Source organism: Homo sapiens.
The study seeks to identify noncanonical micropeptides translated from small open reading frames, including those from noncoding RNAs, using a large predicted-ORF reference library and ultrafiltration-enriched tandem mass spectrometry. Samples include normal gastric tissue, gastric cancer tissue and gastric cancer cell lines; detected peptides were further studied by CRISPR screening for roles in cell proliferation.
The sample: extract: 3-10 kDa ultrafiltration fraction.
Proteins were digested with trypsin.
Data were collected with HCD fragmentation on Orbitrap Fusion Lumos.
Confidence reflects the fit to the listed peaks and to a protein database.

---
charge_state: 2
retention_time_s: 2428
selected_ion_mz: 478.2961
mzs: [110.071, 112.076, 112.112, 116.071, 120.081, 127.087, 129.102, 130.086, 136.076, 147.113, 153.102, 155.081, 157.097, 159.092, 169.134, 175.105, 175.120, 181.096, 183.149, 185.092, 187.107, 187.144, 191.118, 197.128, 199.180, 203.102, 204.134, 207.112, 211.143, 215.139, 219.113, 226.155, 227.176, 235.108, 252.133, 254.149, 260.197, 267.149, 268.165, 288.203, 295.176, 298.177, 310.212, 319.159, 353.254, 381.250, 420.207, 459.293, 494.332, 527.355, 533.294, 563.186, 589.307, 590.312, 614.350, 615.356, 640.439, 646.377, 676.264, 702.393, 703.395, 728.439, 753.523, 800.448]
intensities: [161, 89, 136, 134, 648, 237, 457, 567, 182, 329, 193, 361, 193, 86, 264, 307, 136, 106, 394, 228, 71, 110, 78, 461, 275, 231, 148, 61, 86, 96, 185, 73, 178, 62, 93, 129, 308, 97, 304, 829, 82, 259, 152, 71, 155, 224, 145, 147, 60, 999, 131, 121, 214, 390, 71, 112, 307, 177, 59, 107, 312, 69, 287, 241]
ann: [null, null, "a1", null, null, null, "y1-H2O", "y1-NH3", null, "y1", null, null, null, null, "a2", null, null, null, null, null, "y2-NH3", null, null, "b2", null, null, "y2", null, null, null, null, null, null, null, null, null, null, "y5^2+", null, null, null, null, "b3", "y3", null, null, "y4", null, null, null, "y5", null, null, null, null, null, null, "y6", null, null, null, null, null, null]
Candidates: {"[Delta:H(2)C(2)]-IGILITDGK": "85%"}
PTMs: an acetaldehyde adduct on the N-terminus; Calculated mass: 954.5750 Da; Precursor error: +2.8 ppm; Source protein: Collagen alpha-1(XIV) chain (COL14A1, Q05707); Species: Homo sapiens